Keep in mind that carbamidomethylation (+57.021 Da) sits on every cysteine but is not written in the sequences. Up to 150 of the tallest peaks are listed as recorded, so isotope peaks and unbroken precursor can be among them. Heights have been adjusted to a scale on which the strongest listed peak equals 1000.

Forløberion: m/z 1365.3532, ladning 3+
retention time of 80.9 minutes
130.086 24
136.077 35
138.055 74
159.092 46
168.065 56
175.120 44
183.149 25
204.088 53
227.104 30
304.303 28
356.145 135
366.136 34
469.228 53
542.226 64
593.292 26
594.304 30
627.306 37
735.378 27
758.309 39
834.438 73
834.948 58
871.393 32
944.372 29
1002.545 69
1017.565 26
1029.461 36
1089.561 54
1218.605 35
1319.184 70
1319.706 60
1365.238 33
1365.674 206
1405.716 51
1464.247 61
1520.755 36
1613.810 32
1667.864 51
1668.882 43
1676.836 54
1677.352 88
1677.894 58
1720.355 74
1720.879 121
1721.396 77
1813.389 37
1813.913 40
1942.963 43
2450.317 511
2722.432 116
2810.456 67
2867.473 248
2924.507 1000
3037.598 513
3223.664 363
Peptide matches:
* LPEEWSQ(+0.98)WLGGSSWPGYVRPLPPAAIESPAVAAPAYSR, probable
Calculated monoisotopic mass: 4093.0374 Da | Bonds covered: 18 of 37 | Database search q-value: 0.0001 | Protein: Heat shock protein beta-1 (HSPB1, P04792) | Taxon: Homo sapiens | Neutral mass: 4093.038 Da | Order not fixed by the main ion series: L1-E4, S12-W14, P15-V18, R19-L21, P22-I26, P29-A30, P34-S37
Labelled peaks: 136.077 is Imm-Y | 159.092 is Imm-W | 175.120 is y1 | 183.149 is a2 | 227.104 is internal PE | 356.145 is internal PEE | 469.228 is b4 | 542.226 is internal PEEW | 593.292 is y5 | 735.378 is y7 | 834.438 is y8 | 871.393 is b7 | 1002.545 is y10 | 1017.565 is y20 2+ | 1089.561 is y11 | 1218.605 is y12 | 1405.716 is y27 2+ | 1667.864 is y17 | 1676.836 is y32 2+ | 1677.352 is y32 2+ iso1 | 1720.355 is y33 2+ | 1813.389 is y34 2+ | 2450.317 is y24 | 2810.456 is y27 | 2867.473 is y28 | 2924.507 is y29 | 3037.598 is y30 | 3223.664 is y31

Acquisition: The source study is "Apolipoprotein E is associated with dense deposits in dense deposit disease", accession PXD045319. The sample under study is from Homo sapiens. Sample details: material: laser-microdissected glomeruli (FFPE kidney biopsy). Protein cleavage by trypsin.